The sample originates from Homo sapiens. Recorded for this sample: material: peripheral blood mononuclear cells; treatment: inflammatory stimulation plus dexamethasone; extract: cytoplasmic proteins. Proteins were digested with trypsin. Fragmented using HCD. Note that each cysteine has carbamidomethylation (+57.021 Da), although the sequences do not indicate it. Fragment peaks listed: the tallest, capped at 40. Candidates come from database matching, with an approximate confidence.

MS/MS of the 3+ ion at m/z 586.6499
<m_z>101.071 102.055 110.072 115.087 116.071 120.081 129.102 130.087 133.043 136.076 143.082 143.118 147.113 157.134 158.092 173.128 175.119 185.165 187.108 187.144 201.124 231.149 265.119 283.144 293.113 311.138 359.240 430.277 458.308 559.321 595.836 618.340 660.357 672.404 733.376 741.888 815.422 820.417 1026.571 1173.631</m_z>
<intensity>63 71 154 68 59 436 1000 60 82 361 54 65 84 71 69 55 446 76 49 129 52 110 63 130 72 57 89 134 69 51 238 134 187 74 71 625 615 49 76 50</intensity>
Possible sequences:
#1 KFYEFSQRLEAALR | 99%
Elemental formula: C81H124N22O22
Precursor mass error: +1.0 ppm
Share of listed intensity explained: 64%
Bonds covered: 9 of 13
From protein: CYFIP-related Rac1 interactor B (CYRIB, Q9NUQ9)
Taxon: Homo sapiens
Measured neutral mass: 1756.928 Da
Order taken from the database: F5-R8, A12-L13
Peak annotations: [(101.071, "imm Q"), (102.055, "imm E"), (115.087, "internal AA-CO"), (120.081, "imm F"), (136.076, "imm Y"), (143.082, "internal AA"), (158.092, "y1-NH3"), (175.119, "y1"), (265.119, "internal YE-CO"), (283.144, "internal FY-CO"), (293.113, "internal YE"), (311.138, "internal FY"), (359.240, "y3"), (430.277, "y4"), (559.321, "y5"), (595.836, "y10 2+"), (660.357, "y11 2+"), (672.404, "y6"), (733.376, "y12-NH3 2+"), (741.888, "y12 2+"), (815.422, "y13 2+"), (1026.571, "y9-NH3"), (1173.631, "y10-NH3")]